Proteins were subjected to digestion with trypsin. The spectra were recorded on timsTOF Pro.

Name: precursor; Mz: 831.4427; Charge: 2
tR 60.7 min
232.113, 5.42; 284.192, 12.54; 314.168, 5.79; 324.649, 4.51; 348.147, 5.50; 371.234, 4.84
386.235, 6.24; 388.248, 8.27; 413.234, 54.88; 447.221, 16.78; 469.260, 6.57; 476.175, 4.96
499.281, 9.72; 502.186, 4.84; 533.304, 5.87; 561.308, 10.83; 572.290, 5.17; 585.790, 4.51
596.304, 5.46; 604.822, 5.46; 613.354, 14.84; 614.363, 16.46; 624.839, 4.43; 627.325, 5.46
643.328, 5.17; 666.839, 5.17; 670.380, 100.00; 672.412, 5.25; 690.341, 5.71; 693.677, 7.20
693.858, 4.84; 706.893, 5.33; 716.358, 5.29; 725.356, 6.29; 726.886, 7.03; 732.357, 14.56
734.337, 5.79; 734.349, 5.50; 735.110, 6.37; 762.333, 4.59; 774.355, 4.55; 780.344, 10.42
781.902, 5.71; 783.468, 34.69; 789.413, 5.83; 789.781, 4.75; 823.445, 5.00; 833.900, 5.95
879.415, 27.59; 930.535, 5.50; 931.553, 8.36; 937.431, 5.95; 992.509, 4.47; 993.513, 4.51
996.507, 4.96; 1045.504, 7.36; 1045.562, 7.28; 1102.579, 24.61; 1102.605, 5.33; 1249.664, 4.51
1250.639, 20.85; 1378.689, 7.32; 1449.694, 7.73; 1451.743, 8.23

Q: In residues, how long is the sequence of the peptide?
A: 15 amino acid residues.

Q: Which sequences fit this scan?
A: VIAEFGDFLGPQQIK
ID confidence: almost certain
Could also be: none

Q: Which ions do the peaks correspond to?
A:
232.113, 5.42 none; 284.192, 12.54 b3; 314.168, 5.79 int. IAE; 324.649, 4.51 none; 348.147, 5.50 none; 371.234, 4.84 y3-NH3
386.235, 6.24 none; 388.248, 8.27 y3; 413.234, 54.88 b4; 447.221, 16.78 none; 469.260, 6.57 none; 476.175, 4.96 none
499.281, 9.72 y4-NH3; 502.186, 4.84 none; 533.304, 5.87 none; 561.308, 10.83 none; 572.290, 5.17 none; 585.790, 4.51 none
596.304, 5.46 none; 604.822, 5.46 none; 613.354, 14.84 y5; 614.363, 16.46 none; 624.839, 4.43 none; 627.325, 5.46 none
643.328, 5.17 none; 666.839, 5.17 none; 670.380, 100.00 y6; 672.412, 5.25 none; 690.341, 5.71 none; 693.677, 7.20 none
693.858, 4.84 none; 706.893, 5.33 none; 716.358, 5.29 y13-H2O^2; 725.356, 6.29 y13^2; 726.886, 7.03 none; 732.357, 14.56 b7
734.337, 5.79 none; 734.349, 5.50 none; 735.110, 6.37 none; 762.333, 4.59 none; 774.355, 4.55 none; 780.344, 10.42 none
781.902, 5.71 y14^2; 783.468, 34.69 y7; 789.413, 5.83 none; 789.781, 4.75 none; 823.445, 5.00 none; 833.900, 5.95 none
879.415, 27.59 b8; 930.535, 5.50 y8; 931.553, 8.36 none; 937.431, 5.95 none; 992.509, 4.47 b9; 993.513, 4.51 b9 iso1
996.507, 4.96 none; 1045.504, 7.36 none; 1045.562, 7.28 y9; 1102.579, 24.61 y10; 1102.605, 5.33 none; 1249.664, 4.51 y11
1250.639, 20.85 none; 1378.689, 7.32 y12; 1449.694, 7.73 none; 1451.743, 8.23 none